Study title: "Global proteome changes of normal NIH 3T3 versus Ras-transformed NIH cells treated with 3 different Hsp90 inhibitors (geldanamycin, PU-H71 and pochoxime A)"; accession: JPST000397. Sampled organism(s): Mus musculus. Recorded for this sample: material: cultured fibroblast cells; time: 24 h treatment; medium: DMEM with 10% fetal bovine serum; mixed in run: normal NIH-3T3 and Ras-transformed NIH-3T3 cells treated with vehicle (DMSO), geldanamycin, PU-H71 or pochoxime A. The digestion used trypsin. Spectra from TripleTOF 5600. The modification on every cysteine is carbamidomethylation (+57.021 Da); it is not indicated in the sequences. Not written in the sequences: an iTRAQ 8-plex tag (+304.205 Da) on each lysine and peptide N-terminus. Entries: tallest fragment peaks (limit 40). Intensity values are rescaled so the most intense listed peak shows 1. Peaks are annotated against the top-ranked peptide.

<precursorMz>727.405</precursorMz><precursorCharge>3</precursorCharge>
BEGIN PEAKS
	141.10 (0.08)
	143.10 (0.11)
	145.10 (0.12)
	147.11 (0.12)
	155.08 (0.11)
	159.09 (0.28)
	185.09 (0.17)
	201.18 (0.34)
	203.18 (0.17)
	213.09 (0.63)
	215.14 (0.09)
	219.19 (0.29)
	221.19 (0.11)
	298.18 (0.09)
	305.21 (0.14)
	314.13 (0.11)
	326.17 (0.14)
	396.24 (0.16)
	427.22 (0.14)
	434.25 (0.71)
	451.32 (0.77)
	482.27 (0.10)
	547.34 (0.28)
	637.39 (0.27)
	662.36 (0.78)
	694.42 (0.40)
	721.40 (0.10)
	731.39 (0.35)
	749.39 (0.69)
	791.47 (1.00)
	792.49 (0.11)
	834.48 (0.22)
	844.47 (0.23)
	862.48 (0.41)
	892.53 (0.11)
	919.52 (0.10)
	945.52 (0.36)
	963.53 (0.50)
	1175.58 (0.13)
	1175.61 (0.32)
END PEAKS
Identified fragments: 155.08 [int PG], 159.09 [immonium W], 185.09 [int PD-CO], 213.09 [int PD], 215.14 [int IT], 305.21 [intact tag], 314.13 [int TPD], 326.17 [int PDI], 396.24 [y4^2], 427.22 [int ITPD], 434.25 [b1], 451.32 [y1], 547.34 [b2], 637.39 [y2], 662.36 [b3], 694.42 [y3], 721.40 [p-H2O^3], 731.39 [b4-H2O], 749.39 [b4], 791.47 [y4], 834.48 [a5], 844.47 [b5-H2O], 862.48 [b5], 892.53 [y5], 945.52 [b6-H2O], 963.53 [b6], 1175.61 [b8]
Candidate peptides:
1. ELDSITPDITPGWK, very strong, 99%
Mods: only the fixed ones
Formula: C85[13C]14H158N22[15N]2O30
Monoisotopic mass: 2179.1986 Da
Explained intensity: 84%
Bond coverage: 12 of 13
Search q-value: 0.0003